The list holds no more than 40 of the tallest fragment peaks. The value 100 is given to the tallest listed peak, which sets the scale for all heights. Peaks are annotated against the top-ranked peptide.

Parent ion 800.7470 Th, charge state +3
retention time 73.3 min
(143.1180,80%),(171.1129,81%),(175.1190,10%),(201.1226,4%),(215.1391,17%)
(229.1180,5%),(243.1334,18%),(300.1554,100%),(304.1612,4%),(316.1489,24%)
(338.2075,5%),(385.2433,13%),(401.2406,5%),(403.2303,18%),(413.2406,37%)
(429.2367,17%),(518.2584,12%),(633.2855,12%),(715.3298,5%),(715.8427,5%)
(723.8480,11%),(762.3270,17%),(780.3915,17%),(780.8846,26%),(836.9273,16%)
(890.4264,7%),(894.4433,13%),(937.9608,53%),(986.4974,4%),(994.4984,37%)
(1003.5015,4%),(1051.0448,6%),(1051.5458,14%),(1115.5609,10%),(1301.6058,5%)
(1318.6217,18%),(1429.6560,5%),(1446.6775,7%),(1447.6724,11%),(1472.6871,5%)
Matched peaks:
b3+ 300.16
b2+ 171.11
a2+ 143.12
y16++ 937.96
y17++ 994.50
b4+ 413.24
internal ISD 316.15
y11+ 1318.62
internal EI 243.13
y3+ 403.23
internal EI-CO 215.14
internal IISD 429.24
y6+ 762.33
y13++ 780.39
y14++ 836.93
y18++ M+1 1051.55
a4+ 385.24
y15++ 894.44
y5+ 633.29
y4+ 518.26
y12++ 723.85
y12+ M+1 1447.67
y1+ 175.12
y19++ 1115.56
y12+ 1446.68
y7+ 890.43
y18++ 1051.04
y11-NH3+ 1301.61
y12-NH3+ 1429.66
internal VE 229.12
y12-NH3++ 715.33
y8+ 1003.50
internal IS 201.12
y2+ 304.16
Potential peptides:
#1 AVEIISDIIQNSNLKEDDVER	confident, 99%
Calculated mass: 2399.2180 Da
Mass error: +0.5 ppm
Share of listed intensity explained: 93%
Bonds covered: 17 of 20
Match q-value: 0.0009
Precursor neutral mass: 2399.219 Da

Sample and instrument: Sample conditions: organism: Medusavirus; material: purified virus particles; extract: whole virion proteins, tryptic digest; genome: AP018495. The digestion used trypsin. Note that the instrument was Q Exactive Plus.